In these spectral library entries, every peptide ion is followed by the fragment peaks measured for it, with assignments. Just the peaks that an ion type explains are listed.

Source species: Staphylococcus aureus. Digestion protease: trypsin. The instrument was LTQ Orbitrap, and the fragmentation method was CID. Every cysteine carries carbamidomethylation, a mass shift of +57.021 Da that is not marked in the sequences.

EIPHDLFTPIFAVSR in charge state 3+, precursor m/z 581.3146
245.129/76 = y2-NH3,262.152/48 = y2,344.196/93 = y3-NH3,361.219/121 = y3,395.235/1000 = y7++,432.257/248 = y4,445.759/188 = y8++,468.236/155 = b8-H2O++
477.241/290 = b4,516.763/90 = b9-H2O++,525.765/78 = b9++,562.300/49 = y5-NH3,573.299/508 = b10-H2O++,575.313/98 = precursor-H2O+++,646.839/93 = b11-H2O++,655.842/168 = b11++
682.358/70 = b12-H2O++,691.363/168 = b12++,692.413/91 = y6,741.401/164 = y13-H2O++,750.403/58 = y13++,789.462/465 = y7,834.411/66 = b7-H2O,852.428/73 = b7
935.462/188 = b8-H2O,953.474/450 = b8,1145.598/69 = b10-H2O,1163.615/46 = b10,1164.620/53 = b10 isotope
Confidence: 99%

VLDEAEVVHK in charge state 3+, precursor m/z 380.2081
129.102/71 = y1-H2O,185.165/172 = a2,213.160/84 = b2,241.658/28 = y4++,341.699/38 = y6++,406.219/27 = y7++,463.734/1000 = y8++,482.311/32 = y4
520.276/500 = y9++,682.391/33 = y6
Confidence: 98%

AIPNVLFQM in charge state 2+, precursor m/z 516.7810
185.128/22 = b2,212.103/13 = int PN,260.106/51 = y2-H2O,261.090/41 = y2-NH3,276.134/51 = int FQ,278.117/124 = y2,311.171/19 = int PNV,389.219/24 = int LFQ
396.224/18 = b4,408.159/21 = y3-NH3,424.256/18 = int IPNV,425.185/927 = y3,495.293/758 = b5,507.775/22 = precursor-H2O++,508.268/52 = precursor-NH3++,538.269/735 = y4
571.324/14 = int PNVLF,608.376/1000 = b6,637.338/33 = y5,699.383/38 = int PNVLFQ,755.445/231 = b7,848.433/174 = y7,883.503/197 = b8
Confidence: 99%

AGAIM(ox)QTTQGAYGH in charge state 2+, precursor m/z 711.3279
213.099/181 = y2,285.193/253 = a4,313.187/270 = b4,376.162/659 = y3,396.225/213 = b5-CH4SO,504.221/1000 = y5,588.284/300 = b6,632.280/305 = y6
671.319/454 = b7-H2O,689.334/186 = b7,733.327/513 = y7,790.374/253 = b8,834.375/812 = y8,918.434/272 = b9,962.431/452 = y9,1109.473/336 = y10
1192.538/225 = b12-NH3
Confidence: 99%